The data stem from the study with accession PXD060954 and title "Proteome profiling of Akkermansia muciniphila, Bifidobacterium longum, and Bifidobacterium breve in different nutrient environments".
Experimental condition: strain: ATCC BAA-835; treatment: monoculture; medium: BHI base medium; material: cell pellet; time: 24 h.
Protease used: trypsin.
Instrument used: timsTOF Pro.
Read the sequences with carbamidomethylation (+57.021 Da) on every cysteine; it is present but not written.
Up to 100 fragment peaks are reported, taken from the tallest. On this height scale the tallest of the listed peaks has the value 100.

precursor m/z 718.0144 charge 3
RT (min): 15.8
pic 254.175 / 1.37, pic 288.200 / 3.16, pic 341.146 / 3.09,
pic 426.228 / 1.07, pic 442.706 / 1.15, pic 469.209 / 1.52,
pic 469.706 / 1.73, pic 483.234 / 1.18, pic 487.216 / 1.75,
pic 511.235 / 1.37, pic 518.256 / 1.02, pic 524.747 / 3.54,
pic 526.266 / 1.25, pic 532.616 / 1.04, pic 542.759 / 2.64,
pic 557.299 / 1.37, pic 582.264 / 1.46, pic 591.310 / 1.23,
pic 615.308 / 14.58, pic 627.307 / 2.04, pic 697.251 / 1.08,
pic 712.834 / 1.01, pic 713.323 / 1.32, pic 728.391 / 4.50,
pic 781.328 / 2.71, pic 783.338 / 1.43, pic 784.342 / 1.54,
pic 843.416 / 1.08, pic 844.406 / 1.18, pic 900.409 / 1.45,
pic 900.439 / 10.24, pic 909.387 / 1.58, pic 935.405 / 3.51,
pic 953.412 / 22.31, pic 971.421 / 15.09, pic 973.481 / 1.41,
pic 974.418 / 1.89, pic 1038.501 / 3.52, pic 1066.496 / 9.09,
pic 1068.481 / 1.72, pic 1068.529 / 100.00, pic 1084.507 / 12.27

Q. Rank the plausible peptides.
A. IMHEQGSTSIPAGDLPDDIR
Reliability: near certain
Alternative assignments: none found

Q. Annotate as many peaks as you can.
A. y10 = 1068.529, b9-H2O = 953.412, b9 = 971.421, y5 = 615.308, b10 = 1084.507, y8 = 900.439, b10-H2O = 1066.496, y6 = 728.391, y2 = 288.200, internal-PAGD = 341.146, b10(2+) = 542.759, b7 = 783.338, b4 = 511.235, y11(2+) = 591.310, a4 = 483.234, y7 = 843.416, y4 = 518.256

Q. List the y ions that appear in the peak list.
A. y2, y4, y5, y6, y7, y8, y10 and y11.

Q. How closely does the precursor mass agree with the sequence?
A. Calculation gives m/z 718.0162, hence an error of -2.4 ppm.

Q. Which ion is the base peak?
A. The m/z 1068.529 peak is y10, meaning the last 10 residues (PAGDLPDDIR), charge 1+.